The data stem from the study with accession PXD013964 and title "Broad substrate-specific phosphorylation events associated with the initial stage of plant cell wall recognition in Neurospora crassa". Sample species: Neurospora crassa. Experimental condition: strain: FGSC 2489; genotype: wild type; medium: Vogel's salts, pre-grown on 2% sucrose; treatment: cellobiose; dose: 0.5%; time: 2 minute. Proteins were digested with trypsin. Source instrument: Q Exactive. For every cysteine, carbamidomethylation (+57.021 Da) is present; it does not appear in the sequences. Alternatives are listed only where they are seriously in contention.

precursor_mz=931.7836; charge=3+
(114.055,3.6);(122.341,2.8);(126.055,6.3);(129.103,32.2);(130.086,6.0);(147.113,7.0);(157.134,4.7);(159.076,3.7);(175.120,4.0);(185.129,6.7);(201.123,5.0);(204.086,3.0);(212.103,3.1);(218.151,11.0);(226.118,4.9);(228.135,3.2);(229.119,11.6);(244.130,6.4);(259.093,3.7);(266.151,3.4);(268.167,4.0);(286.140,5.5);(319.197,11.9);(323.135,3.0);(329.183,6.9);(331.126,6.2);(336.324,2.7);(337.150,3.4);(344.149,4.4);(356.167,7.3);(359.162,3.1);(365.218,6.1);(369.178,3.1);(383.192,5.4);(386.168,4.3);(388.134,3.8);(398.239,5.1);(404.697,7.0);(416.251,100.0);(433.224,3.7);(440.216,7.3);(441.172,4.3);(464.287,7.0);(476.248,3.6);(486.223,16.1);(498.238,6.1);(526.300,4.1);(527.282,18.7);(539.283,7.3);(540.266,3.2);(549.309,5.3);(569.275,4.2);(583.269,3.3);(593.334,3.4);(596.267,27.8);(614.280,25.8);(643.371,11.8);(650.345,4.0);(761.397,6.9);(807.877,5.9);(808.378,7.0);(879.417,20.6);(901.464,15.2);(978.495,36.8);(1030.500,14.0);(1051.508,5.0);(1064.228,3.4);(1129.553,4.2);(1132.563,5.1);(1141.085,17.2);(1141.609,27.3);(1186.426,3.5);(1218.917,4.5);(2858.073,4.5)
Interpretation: (+42.01)-AEDKQPPAVVEGATGGDVEEEVQPTAK (confidence 0.99)
Calculated mass: 2792.3352 Da; Precursor mass error: -2.2 ppm; Matched intensity: 72%; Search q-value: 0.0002; Protein match: Nascent polypeptide-associated complex subunit alpha-like UBA domain-containing protein (NCU02784, Q7SD78); Protein's organism: Neurospora crassa
Peak labels: y4+ (416.251), b9+ (978.495), y1-H2O+ (129.103), b5-H2O+ (596.267), b5+ (614.280), b8+ (879.417), y5-NH3+ (527.282), b4+ (486.223), y8+ (901.464), y9+ (1030.500), y3+ (319.197), y6+ (643.371), internal VE (229.119), y2+ (218.151), b6++ (356.167), b10++ (539.283), b8++ (440.216), b7+ (808.378), y1+ (147.113), internal PPAVV (464.287), b7++ (404.697), internal DK (244.130), internal TGGD (331.126), internal PPAV (365.218), y1-NH3+ (130.086), internal VEG (286.140), y4-H2O+ (398.239), y2-NH3+ (201.123), internal QP (226.118), y10+ (1129.553), y5-H2O+ (526.300), internal PAV (268.167), internal EEE (388.134), internal TG (159.076), internal EE (259.093), b1+ (114.055), internal PPAVVE (593.334), internal PPA (266.151), internal VQ (228.135)